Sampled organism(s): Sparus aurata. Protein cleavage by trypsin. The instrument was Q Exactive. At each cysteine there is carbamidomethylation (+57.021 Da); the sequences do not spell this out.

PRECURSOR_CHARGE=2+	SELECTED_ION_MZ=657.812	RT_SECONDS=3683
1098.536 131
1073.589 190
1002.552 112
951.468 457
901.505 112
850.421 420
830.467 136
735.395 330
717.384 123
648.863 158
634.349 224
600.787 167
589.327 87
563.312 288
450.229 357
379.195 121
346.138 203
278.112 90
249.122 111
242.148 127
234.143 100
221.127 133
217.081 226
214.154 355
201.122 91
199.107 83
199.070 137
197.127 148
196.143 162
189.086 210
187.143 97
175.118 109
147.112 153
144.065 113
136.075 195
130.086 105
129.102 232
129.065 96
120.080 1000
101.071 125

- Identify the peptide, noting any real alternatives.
  1) DTFTDTAISSTR (firm)

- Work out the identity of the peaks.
  120.080 [immonium F], 951.468 [y9], 850.421 [y8], 450.229 [y4], 735.395 [y7], 563.312 [y5], 217.081 [b2], 634.349 [y6], 189.086 [a2], 346.138 [b3-H2O], 199.070 [b2-H2O], 221.127 [internal TF-CO], 1098.536 [y10], 717.384 [y7-H2O], 249.122 [internal TF], 175.118 [y1], 201.122 [internal IS]
Likely also present: QIATALQNLQSK/2 at m/z 657.87, with 147.112 [y1], 234.143 [y2], 242.148 [b2], 589.327 [y5], 830.467 [y7], 901.505 [y8], 1002.552 [y9], 1073.589 [y10]